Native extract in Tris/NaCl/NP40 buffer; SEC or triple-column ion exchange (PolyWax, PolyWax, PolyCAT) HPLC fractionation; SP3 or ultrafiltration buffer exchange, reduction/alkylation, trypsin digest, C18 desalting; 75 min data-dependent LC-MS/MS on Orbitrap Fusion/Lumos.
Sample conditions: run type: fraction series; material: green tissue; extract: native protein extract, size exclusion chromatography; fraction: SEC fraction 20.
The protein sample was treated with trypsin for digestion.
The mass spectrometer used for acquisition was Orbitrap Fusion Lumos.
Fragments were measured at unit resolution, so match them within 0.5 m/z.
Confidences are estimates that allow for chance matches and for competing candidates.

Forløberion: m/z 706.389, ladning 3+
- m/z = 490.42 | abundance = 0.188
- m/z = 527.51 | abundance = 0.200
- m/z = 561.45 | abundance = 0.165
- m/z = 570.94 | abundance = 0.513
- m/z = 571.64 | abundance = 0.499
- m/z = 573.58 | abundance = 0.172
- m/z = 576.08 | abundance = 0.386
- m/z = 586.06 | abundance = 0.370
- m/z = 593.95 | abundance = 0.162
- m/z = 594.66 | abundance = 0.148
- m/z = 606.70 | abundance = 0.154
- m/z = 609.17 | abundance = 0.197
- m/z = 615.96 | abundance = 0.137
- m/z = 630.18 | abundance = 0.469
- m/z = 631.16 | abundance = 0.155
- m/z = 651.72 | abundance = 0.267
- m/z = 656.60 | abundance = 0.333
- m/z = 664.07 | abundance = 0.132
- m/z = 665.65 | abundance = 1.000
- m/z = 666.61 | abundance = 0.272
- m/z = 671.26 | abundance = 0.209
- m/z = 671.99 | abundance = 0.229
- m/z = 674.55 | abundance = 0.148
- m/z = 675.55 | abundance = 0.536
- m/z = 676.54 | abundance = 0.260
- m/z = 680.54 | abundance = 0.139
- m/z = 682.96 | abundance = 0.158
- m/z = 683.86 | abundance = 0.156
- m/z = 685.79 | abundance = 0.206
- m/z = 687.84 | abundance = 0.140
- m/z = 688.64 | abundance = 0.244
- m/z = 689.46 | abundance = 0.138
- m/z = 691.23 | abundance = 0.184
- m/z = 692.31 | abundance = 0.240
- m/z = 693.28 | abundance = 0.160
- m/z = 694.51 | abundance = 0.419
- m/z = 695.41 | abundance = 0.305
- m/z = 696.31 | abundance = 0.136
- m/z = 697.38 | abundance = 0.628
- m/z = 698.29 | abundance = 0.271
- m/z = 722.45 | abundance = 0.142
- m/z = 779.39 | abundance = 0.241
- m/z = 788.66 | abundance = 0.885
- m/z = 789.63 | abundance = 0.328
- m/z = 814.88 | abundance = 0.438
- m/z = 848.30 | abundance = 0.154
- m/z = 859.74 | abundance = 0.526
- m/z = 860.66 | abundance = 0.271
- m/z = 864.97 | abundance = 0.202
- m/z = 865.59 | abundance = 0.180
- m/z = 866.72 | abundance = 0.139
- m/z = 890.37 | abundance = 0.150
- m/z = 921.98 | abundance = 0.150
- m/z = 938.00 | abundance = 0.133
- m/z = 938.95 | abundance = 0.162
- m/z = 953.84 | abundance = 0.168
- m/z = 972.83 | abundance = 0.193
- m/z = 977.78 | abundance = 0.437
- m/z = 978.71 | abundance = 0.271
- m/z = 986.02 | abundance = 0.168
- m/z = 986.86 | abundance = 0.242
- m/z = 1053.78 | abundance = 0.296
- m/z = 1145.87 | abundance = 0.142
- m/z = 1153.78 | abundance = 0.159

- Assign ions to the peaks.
  490.42: y4; 561.45: y5; 570.94: y11^2; 573.58: b11^2; 606.70: y12^2; 630.18: b12^2; 665.65: b13^2; 675.55: y6; 676.54: y6+i; 779.39: b15^2; 788.66: y7; 789.63: y7+i; 814.88: b16^2; 859.74: y8; 860.66: y8+i; 921.98: b18^2; 938.95: y18^2; 972.83: y9; 977.78: b9; 978.71: b9+i; 1145.87: b11

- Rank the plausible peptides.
  LKLYADDSAPALAINATIEK
Chance of being right: 99%

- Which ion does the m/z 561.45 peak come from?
  m/z 561.45 is y5: the last 5 residues (ATIEK), charge 1+.

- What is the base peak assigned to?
  The peak at m/z 665.65 is the ion b13^2, which here means the first 13 residues (LKLYADDSAPALA), charge 2+.

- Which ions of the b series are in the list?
  b9, b11, b12, b13, b15, b16 and b18.

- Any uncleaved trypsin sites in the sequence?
  1 missed: after K2.